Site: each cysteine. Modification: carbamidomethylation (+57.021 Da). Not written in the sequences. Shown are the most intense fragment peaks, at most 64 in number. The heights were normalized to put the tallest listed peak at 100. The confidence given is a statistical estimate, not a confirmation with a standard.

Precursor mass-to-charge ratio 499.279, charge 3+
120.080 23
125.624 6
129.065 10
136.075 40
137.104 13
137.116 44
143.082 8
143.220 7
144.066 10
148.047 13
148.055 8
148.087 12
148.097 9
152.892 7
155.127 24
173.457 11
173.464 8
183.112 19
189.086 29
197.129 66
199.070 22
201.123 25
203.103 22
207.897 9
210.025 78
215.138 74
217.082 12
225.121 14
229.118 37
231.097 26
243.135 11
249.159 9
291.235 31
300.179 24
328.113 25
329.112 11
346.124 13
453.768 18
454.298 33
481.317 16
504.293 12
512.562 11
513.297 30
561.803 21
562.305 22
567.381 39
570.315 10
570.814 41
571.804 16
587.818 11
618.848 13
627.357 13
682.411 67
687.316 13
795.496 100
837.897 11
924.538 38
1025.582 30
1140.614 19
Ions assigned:
mz,ion
155.13,y1 +K(+8.01)
291.24,y2 +K(+8.01)
454.30,y3 +Y
567.38,y4 +L
682.41,y5 +D
795.50,y6 +L
924.54,y7 +E
1025.58,y8 +T
513.30,y8²⁺
1140.61,y9 +D
570.81,y9²⁺
627.36,y10²⁺ +L
243.14,b2 +EL
137.12,y1-H2O
453.77,y7-H2O²⁺
504.29,y8-H2O²⁺
561.80,y9-H2O²⁺
562.31,y9-NH3²⁺
618.85,y10-NH3²⁺
225.12,b2-H2O
215.14,a2
189.09,internal DT-CO
199.07,internal DT-H2O
201.12,internal LD-CO
203.10,internal TE-CO
217.08,internal DT
229.12,internal LD
231.10,internal TE
300.18,internal YK(+8.01)
328.11,internal DTE-H2O
346.12,internal DTE
136.08,Imm-Y
Potential peptides:
  ELLDTELDLYK(+8.01)K(+8.01) (almost certain)
PTMs: a heavy SILAC label on K11 and a heavy SILAC label on K12; Chemical formula: C55[13C]12H110N10[15N]4O23; Calculated monoisotopic mass: 1494.8152 Da; Explained intensity: 70%; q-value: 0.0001; Stretches of unproven order: E1-L2

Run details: Derived from Homo sapiens. The sample: strain: HEK293T; material: cells; extract: FLAG pull-down of PP7-tagged RNA. Digestion was done with trypsin. Spectra were acquired by HCD fragmentation; the instrument was Orbitrap Fusion.